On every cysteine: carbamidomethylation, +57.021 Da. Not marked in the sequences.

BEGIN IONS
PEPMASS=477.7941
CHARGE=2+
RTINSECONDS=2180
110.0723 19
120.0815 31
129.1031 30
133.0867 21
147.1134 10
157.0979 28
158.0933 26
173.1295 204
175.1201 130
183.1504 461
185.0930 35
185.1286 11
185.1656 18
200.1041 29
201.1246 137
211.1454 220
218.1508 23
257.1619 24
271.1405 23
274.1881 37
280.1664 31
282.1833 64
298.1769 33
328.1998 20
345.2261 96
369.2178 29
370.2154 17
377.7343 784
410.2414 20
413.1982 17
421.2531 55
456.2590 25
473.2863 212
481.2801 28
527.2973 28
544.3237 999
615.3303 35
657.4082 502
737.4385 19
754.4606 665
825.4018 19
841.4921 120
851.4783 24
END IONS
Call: ISPLAQAVR (confidence 0.99)
Mods: none
Cleavages seen: 8 of 8
Protein: Tumor necrosis factor (TNF, P01375)
Position in protein: 70-78
Species: Homo sapiens
Peak assignments:
int(SP-CO)	157.10
y1-NH3	158.09
a2	173.13
y1	175.12
int(PL-CO)	183.15
int(SP)	185.09
int(LA)	185.13
int(AQ)	200.10
b2	201.12
int(PL)	211.15
y2-NH3	257.16
int(AQA)	271.14
y2	274.19
b3-H2O	280.17
int(PLA)	282.18
b3	298.18
y3-NH3	328.20
y3	345.23
y7-NH3 2+	369.22
y7 2+	377.73
int(PLAQ)	410.24
y8 2+	421.25
y4-NH3	456.26
y4	473.29
int(PLAQA)	481.28
y5-NH3	527.30
y5	544.32
y6	657.41
y7-NH3	737.44
y7	754.46
y8	841.49

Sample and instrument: This one is from Homo sapiens. Fragment ions were generated by HCD.